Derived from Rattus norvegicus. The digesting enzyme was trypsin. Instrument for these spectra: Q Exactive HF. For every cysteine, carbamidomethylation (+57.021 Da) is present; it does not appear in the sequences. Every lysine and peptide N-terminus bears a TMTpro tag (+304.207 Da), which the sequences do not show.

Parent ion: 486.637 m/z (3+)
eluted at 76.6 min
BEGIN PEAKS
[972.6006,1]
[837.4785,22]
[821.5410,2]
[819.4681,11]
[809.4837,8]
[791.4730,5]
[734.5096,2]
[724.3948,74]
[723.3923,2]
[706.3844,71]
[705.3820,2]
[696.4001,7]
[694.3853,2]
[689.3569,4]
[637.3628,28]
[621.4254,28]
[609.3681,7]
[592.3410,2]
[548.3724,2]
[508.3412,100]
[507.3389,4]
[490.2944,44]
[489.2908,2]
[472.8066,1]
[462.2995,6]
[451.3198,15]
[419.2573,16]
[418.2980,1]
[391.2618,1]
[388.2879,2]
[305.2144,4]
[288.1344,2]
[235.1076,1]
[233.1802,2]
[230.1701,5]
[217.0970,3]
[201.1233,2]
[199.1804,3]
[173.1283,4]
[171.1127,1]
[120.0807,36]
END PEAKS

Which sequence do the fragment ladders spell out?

With a charge of 3+, the precursor at m/z 486.637 amounts to 1456.889 Da as a neutral molecule.

Starting from water plus a proton (19.018), the y series reads from the C-terminus:
y1 451.3198: +432.3020 = K(+304.21)
y2 508.3412: +57.0214 = G
y3 621.4254: +113.0842 = L/I
y4 734.5096: +113.0842 = L/I
y5 821.5410: +87.0314 = S
Taking the last y ion from MH+ leaves 636.36 = a gap, not read here

b ladder, read from the N-terminal end, beginning with a proton (1.007):
b1 419.2573: +418.2500 = N with the terminal +304.21
b2 490.2944: +71.0371 = A
b3 637.3628: +147.0684 = F
b4 724.3948: +87.0320 = S
b5 837.4785: +113.0837 = L/I
Last b ion to MH+ minus water: 602.41 = a gap, not read here

The matching peptide is NAFSLLGK; 1456.890 Da is its calculated mass. Caveat: nothing in these steps tells L from I.

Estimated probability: 0.99
Labelled peaks:
120.0807	imm F
171.1127	internal-LG
173.1283	internal-SL-CO
201.1233	internal-SL
217.0970	internal-FS-H2O
235.1076	internal-FS
305.2144	tag ion
391.2618	a1
419.2573	b1
451.3198	y1
462.2995	a2
490.2944	b2
508.3412	y2
609.3681	a3
621.4254	y3
637.3628	b3
696.4001	a4
706.3844	b4-H2O
724.3948	b4
734.5096	y4
809.4837	a5
819.4681	b5-H2O
821.5410	y5
837.4785	b5